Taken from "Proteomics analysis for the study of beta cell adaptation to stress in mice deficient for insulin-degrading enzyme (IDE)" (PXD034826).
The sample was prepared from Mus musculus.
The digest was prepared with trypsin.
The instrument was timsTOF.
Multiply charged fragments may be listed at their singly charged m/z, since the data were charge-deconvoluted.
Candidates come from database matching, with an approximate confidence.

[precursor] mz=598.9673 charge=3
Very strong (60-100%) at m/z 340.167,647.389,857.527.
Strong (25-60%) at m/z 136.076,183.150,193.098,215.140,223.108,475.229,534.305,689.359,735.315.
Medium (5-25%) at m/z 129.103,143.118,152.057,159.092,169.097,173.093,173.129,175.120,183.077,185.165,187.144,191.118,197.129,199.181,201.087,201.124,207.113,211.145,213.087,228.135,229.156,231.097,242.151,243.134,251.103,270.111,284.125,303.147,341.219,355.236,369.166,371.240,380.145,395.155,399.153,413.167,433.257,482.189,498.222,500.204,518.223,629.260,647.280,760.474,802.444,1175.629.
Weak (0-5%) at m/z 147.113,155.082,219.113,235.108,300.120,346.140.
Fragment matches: y2 (215.140), y3 (371.240), y4 (534.305), y5 (647.389), y6 (760.474), y7 (857.527), b2 (201.087), y2-H2O (197.129), b2-H2O (183.077), b3-H2O (284.125), b4-H2O (413.167), b5-H2O (500.204), a2 (173.093), int SDP (300.120), int LYR (433.257), immonium Y (136.076)
Proposed sequence: EATESFASDPILYRPV
Estimated confidence: 90%
Modifications: none
Elemental formula: C81H123N19O27
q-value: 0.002
Precursor neutral mass: 1793.880 Da
Cleavage: one end was not made by the enzyme
Order taken from the database: E1-A2, T3-D9, P15-V16